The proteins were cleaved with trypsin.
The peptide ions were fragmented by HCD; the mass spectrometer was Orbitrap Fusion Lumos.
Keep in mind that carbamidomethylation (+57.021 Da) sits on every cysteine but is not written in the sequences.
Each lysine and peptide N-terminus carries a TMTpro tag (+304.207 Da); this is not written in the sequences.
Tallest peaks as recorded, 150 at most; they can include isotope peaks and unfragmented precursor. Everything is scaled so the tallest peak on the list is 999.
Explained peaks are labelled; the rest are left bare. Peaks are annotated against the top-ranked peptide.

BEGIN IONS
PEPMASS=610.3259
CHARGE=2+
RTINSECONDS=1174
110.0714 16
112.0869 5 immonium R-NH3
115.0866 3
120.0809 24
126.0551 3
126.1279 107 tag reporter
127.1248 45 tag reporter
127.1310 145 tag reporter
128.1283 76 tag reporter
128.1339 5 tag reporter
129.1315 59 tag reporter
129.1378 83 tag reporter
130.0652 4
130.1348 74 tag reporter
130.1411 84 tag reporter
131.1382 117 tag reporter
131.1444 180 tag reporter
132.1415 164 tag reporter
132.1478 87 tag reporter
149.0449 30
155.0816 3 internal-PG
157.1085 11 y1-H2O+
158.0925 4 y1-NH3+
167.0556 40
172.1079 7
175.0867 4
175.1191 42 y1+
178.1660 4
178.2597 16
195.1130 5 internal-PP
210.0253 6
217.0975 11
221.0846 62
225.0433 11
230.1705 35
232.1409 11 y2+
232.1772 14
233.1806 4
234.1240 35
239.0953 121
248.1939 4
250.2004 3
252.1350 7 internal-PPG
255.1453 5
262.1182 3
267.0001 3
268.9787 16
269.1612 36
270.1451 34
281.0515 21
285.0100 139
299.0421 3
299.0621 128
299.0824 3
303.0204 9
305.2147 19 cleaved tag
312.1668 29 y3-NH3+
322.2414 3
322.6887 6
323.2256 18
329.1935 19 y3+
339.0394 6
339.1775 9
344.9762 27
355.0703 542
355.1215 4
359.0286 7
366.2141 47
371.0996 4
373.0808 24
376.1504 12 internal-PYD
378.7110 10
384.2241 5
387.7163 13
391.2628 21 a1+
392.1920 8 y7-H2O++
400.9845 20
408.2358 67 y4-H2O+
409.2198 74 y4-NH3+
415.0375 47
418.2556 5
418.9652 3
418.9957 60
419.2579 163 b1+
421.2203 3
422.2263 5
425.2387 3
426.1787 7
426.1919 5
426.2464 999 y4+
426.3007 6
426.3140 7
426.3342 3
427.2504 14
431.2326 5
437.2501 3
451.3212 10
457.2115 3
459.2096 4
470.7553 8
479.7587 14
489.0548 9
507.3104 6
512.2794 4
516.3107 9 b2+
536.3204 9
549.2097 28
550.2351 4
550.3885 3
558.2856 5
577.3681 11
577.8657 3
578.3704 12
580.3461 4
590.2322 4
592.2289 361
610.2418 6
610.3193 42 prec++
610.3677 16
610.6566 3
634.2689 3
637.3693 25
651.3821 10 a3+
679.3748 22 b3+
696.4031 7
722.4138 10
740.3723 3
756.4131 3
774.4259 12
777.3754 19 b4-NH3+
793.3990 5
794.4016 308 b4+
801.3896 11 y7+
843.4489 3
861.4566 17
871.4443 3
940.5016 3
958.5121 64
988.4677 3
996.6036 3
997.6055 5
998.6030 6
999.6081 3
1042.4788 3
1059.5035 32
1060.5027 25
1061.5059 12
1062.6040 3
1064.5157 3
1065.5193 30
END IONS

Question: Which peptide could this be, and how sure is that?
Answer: {"NPYDPPGR": "confident"}

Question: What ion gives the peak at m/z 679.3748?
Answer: Identity of m/z 679.3748: b3+ - the first 3 residues (NPY), charge 1+.